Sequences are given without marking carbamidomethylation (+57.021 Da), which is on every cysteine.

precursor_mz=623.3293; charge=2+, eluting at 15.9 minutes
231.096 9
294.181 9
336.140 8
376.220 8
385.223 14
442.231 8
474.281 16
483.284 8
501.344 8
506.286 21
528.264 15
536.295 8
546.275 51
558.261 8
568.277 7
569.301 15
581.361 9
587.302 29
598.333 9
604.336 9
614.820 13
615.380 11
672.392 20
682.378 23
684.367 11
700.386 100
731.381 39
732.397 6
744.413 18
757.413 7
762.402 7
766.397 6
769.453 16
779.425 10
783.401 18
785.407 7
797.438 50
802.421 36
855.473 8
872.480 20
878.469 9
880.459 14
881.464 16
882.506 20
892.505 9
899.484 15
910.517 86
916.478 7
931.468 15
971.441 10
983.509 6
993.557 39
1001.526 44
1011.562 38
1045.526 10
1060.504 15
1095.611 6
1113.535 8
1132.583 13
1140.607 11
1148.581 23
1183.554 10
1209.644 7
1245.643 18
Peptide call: LSEKELPLTES [99%]
Modifications: none
Calculated monoisotopic mass: 1244.6500 Da
Error: -4.8 ppm
Share of listed intensity explained: 51%
Bonds covered: 8 of 10
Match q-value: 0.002
Precursor neutral mass: 1244.644 Da
Specificity: one end was not made by the enzyme
Explained peaks:
231.096 9 TE internal
294.181 9 none
336.140 8 y3
376.220 8 none
385.223 14 none
442.231 8 none
474.281 16 none
483.284 8 none
501.344 8 none
506.286 21 b9++
528.264 15 y5-H2O
536.295 8 none
546.275 51 y5
558.261 8 none
568.277 7 none
569.301 15 b5-H2O
581.361 9 none
587.302 29 b5
598.333 9 none
604.336 9 none
614.820 13 p-NH3++
615.380 11 none
672.392 20 a6
682.378 23 b6-H2O
684.367 11 none
700.386 100 b6
731.381 39 none
732.397 6 none
744.413 18 none
757.413 7 none
762.402 7 none
766.397 6 none
769.453 16 none
779.425 10 b7-H2O
783.401 18 none
785.407 7 none
797.438 50 b7
802.421 36 none
855.473 8 none
872.480 20 none
878.469 9 none
880.459 14 none
881.464 16 none
882.506 20 none
892.505 9 b8-H2O
899.484 15 y8-NH3
910.517 86 b8
916.478 7 none
931.468 15 none
971.441 10 none
983.509 6 none
993.557 39 b9-H2O
1001.526 44 none
1011.562 38 b9
1045.526 10 y9
1060.504 15 none
1095.611 6 none
1113.535 8 none
1132.583 13 y10
1140.607 11 b10
1148.581 23 none
1183.554 10 none
1209.644 7 none
1245.643 18 none

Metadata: enzyme=trypsin. Spectra were acquired on timsTOF Pro.